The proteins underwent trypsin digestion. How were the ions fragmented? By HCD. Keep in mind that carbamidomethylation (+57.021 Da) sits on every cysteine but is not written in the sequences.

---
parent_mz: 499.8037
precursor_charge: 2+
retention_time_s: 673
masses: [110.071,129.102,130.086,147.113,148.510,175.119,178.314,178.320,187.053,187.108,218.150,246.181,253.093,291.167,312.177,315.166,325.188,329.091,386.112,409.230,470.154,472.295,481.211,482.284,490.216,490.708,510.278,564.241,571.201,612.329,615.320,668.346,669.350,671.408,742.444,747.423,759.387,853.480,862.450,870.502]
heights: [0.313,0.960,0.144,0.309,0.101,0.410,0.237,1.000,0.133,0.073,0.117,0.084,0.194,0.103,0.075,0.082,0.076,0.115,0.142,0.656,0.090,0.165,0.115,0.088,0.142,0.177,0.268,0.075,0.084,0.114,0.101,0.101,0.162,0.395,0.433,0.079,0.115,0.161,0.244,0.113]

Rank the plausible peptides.
KQAPGLLGSK, almost certain, 99%

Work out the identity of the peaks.
y1-H2O = 129.10, y1-NH3 = 130.09, y1 = 147.11, y3 = 291.17, y7 = 671.41, y8 = 742.44, y9-NH3 = 853.48, y9 = 870.50

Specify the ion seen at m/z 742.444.
The ion observed at m/z 742.444 is y8. It represents the last 8 residues (APGLLGSK), charge 1+.

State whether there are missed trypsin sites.
It contains 1, located after K1.

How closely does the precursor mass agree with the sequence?
With a calculated m/z of 499.8033, the error comes to +0.8 ppm.